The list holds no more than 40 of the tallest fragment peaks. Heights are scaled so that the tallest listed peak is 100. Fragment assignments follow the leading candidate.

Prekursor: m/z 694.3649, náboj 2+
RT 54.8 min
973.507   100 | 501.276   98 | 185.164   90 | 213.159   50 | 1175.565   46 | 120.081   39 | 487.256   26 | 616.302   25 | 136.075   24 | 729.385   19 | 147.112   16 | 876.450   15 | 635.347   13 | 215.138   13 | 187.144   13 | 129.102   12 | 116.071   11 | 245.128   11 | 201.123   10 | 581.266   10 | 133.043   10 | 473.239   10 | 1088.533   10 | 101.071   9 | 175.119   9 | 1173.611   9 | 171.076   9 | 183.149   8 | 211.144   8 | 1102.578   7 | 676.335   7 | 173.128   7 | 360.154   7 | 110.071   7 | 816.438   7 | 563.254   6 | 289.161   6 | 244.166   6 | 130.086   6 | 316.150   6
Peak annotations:
y1: 175.119
y5: 501.276
y6: 616.302
y7: 729.385
y8: 876.450
y9: 973.507
y9++: 487.256
y10: 1088.533
y11: 1175.565
b2: 213.159
a2: 185.164
int(IS-CO): 173.128
int(IS): 201.123
int(PF): 245.128
int(ISD): 316.150
int(DPF): 360.154
int(DPFI): 473.239
imm F: 120.081
Matches:
  VISDPFIDPSAAR	99%
Mods: none | Chemical formula: C62H98N16O20 | Precursor mass error: +0.7 ppm | Backbone bonds with an ion: 8 of 12 | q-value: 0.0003 | Protein: EIF-2-alpha kinase activator GCN1-like (LOC116287287, A0A6P8H2I4) | Location: 1226-1238 | Residues the ladder does not order: V1-I2, P9-A12

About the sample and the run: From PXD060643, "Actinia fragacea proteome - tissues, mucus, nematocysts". Species of origin: Actinia fragacea. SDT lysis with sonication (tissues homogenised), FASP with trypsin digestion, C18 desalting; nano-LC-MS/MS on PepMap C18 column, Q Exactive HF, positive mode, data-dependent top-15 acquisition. Recorded for this sample: material: nematocysts; extract: SDT buffer protein extract, trypsin digest. Proteins were subjected to digestion with trypsin. Instrument: Q Exactive HF.